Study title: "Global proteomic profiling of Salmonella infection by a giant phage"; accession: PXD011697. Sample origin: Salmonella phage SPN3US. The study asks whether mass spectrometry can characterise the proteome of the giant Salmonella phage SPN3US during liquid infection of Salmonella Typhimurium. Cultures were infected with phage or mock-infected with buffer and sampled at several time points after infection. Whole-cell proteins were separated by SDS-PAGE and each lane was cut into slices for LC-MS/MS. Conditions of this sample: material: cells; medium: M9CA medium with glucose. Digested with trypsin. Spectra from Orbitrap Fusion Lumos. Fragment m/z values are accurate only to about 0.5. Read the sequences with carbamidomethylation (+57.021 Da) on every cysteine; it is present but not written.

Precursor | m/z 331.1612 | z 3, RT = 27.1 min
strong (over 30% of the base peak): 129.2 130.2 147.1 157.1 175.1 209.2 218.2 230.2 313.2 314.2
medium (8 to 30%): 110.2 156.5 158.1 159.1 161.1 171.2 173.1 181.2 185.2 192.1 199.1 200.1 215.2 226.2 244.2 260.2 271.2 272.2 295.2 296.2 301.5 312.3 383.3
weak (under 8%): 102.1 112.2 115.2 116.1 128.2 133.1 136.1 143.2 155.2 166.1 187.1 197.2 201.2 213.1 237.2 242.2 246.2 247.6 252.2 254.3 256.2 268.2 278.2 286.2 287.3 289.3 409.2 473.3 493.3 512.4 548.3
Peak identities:
* 110.2 = Imm-H
* 175.1 = y1
* 181.2 = a2
* 209.2 = b2
* 295.2 = y2-17
* 296.2 = b6-18^2
* 312.3 = y2
* 383.3 = y3
* 512.4 = y4
Peptide: AHVGDEAHR (near certain, 99%)
PTMs: none
Formula: C40H62N16O14
Theoretical neutral mass: 990.4631 Da
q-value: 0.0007
Observed mass: 990.462 Da
Order not fixed by the main ion series: A1-H2, V3-D5